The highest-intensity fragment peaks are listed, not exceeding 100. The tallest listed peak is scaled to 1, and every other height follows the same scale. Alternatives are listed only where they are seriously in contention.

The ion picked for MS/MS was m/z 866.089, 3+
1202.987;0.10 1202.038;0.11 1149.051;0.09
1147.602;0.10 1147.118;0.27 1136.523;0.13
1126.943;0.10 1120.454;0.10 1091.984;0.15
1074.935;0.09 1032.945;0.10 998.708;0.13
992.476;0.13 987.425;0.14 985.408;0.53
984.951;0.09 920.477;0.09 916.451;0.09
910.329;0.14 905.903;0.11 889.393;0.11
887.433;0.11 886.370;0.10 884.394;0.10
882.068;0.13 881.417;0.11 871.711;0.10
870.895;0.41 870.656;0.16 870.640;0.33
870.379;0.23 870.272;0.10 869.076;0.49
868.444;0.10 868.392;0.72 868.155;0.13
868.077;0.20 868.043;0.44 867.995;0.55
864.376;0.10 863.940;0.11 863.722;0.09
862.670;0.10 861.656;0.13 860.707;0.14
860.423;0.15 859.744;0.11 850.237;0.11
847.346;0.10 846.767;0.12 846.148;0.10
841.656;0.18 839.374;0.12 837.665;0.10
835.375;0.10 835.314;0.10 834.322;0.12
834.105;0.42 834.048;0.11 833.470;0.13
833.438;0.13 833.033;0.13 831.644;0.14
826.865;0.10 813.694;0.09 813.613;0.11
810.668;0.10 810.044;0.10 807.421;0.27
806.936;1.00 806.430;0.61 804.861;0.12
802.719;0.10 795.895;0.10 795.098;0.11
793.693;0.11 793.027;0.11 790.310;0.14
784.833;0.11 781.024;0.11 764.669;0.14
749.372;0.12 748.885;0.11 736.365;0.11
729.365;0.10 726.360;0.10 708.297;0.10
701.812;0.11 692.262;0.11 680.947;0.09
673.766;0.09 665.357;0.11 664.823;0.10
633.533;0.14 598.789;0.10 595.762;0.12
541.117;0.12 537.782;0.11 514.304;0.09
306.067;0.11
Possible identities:
1. HS[+79.9663]PIQNLDPPLRPDSGSAPPPAPR 0.60
2. none of these 0.40
Measured neutral mass: 2595.245 Da
Annotation:
- 806.430: y16^2+
- 863.940: y17^2+
- 920.477: y18^2+
- 870.379: b7
- 985.408: b8
- 887.433: b8-H3PO4
- 833.438: prec-H3PO4^3+
- 806.936: y16^2+ 13C

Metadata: The analysed material came from Homo sapiens. Proteogenomic study of adenocarcinoma of the esophagogastric junction (AEG), profiling the proteome and phosphoproteome of tumor tissues and paired normal adjacent tissues from 103 untreated patients. Tumor versus normal differences and proteomic subtypes of tumors were examined. Protein digestion was performed with trypsin. Analysis was carried out on autoflex.